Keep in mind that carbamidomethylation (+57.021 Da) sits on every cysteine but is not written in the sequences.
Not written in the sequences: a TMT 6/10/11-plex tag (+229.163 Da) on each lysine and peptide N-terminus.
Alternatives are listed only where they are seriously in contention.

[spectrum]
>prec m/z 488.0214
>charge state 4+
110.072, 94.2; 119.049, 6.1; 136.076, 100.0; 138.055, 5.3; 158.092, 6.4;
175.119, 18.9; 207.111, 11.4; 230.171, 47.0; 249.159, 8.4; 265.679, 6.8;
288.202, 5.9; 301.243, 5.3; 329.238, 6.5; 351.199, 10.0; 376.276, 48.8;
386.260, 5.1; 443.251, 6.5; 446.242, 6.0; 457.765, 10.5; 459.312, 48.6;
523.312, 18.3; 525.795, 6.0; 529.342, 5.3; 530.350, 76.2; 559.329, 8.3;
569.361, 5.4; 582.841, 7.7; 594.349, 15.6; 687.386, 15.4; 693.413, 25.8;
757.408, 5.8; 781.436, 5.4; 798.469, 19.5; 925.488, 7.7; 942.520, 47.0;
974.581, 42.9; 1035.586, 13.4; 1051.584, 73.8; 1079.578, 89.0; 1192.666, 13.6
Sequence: VTRPDSGHLYAM(+15.99)K (confidence 99%)
Mods: oxidation on M12
Calculated monoisotopic mass: 1948.0606 Da
Mass error: -2.1 ppm
Intensity explained: 79%
Protein match: Ribosomal protein S6 kinase alpha-1 (RPS6KA1, Q15418)
Location: 82-94
Organism: Homo sapiens
Measured neutral mass: 1948.056 Da
Order not shown by the fragments: T2-D5
Fragment matches:
| m/z | ion |
|---|---|
| 110.072 | imm. H |
| 136.076 | imm. Y |
| 230.171 | cleaved tag |
| 301.243 | a1 |
| 329.238 | b1 |
| 376.276 | y1 |
| 443.251 | b6^2 |
| 459.312 | y2-CH4SO |
| 523.312 | y2 |
| 530.350 | y3-CH4SO |
| 569.361 | b3-NH3 |
| 594.349 | y3 |
| 693.413 | y4-CH4SO |
| 757.408 | y4 |
| 781.436 | b5-NH3 |
| 798.469 | b5 |
| 925.488 | b7-NH3 |
| 942.520 | b7 |
| 1051.584 | a8 |
| 1079.578 | b8 |
| 1192.666 | b9 |

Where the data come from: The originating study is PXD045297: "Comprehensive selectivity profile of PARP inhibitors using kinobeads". Species of origin: Homo sapiens. Recorded for this sample: material: lysate mix of HEK293, K-562, HepG2 cells and placenta; method: kinobeads pull-down, TMT labelled. Digestion enzyme: trypsin.